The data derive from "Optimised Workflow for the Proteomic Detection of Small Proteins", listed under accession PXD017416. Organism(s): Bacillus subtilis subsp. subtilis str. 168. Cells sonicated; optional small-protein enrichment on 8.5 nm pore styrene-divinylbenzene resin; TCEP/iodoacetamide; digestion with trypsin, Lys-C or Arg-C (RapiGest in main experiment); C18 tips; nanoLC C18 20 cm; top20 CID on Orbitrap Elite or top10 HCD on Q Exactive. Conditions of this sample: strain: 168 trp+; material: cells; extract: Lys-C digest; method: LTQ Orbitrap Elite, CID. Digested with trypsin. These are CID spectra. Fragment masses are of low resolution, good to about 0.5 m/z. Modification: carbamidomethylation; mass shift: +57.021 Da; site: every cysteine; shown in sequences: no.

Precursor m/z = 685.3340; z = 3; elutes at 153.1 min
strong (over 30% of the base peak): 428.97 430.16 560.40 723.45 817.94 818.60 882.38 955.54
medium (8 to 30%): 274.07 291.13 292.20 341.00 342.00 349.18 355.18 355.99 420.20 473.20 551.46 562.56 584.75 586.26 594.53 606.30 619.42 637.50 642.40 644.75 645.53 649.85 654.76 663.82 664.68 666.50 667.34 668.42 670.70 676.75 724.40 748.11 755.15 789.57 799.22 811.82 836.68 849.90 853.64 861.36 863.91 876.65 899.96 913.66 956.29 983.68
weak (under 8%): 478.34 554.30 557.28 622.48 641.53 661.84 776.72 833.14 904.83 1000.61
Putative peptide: [+43.0058]-TFGAGDSYASAFIYGLVSGK [0.80]; else none of these [0.20]
Precursor neutral mass: 2052.980 Da
Explained peaks: 291.13 (y3); 349.18 (b3); 420.20 (b4); 560.40 (y6); 666.50 (b13^2); 723.45 (y7); 724.40 (y7 iso1); 748.11 (b14^2); 776.72 (b15^2); 789.57 (y15^2); 817.94 (y16^2); 833.14 (b16^2); 836.68 (y8); 853.64 (y17^2); 882.38 (b17^2 or y18^2); 955.54 (y19^2); 983.68 (y9); 1000.61 (b10)